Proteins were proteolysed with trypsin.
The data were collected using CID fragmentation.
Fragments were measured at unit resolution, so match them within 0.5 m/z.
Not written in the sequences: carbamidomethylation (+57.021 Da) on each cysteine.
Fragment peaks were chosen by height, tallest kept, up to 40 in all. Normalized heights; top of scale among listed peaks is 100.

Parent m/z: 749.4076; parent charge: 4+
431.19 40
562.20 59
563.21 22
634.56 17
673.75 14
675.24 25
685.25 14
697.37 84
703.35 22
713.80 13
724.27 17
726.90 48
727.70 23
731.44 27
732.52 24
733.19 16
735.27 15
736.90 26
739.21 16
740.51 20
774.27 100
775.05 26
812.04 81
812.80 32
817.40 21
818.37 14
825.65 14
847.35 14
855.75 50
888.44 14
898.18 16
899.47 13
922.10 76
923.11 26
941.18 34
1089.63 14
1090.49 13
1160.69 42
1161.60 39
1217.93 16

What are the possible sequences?
1. LTAFELVHDKIPATLIADSAAAALMQAGR, probability 0.99

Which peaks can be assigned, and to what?
y24^3 or b24^3	812.04
b27^3	922.10
y5 or b5	562.20
b21^3	726.90
y23^2 or b23^2	1160.69
y4	431.19
b28^3	941.18
y6 or b6	675.24
y8	817.40
b11^2	634.56
y8 13C	818.37
b21^2	1089.63
y9	888.44
b15^2	825.65

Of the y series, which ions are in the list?
y4, y8 and y9.

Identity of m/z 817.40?
Identity of m/z 817.40: y8 - the last 8 residues (AALMQAGR), charge 1+.

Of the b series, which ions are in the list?
b11, b15, b21, b27 and b28.